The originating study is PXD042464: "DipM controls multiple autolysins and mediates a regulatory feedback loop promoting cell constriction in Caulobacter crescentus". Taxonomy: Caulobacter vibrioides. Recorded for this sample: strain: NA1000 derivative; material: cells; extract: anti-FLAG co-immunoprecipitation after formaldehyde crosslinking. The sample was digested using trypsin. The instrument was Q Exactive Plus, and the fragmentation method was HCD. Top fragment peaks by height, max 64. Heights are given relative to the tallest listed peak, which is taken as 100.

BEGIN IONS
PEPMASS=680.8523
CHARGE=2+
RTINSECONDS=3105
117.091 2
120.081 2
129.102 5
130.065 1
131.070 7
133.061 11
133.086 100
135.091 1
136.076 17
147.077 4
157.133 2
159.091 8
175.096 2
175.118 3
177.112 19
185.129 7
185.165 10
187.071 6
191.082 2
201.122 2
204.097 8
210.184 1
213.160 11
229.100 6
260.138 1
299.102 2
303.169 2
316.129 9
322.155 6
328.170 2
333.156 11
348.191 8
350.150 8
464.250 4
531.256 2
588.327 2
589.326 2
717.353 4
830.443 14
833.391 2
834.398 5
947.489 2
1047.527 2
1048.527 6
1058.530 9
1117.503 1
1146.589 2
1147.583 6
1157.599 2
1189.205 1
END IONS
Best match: KGMDTLALPMVAN (confident, 99%)
Mods: none
Elemental formula: C58H101N15O18S2
Source protein: Soluble lytic murein transglycosylase SdpA (sdpA, A0A0H3C7P1)
Position in protein: 278-290
Taxon: Caulobacter vibrioides
Order taken from the database: K1-A7
Assignments:
| m/z | ion |
|---|---|
| 133.061 | y1 |
| 187.071 | y2-NH3 |
| 204.097 | y2 |
| 303.169 | y3 |
| 464.250 | b9++ |
| 531.256 | y5 |
| 717.353 | b7 |
| 830.443 | b8 |
| 1058.530 | b10 |
| 1157.599 | b11 |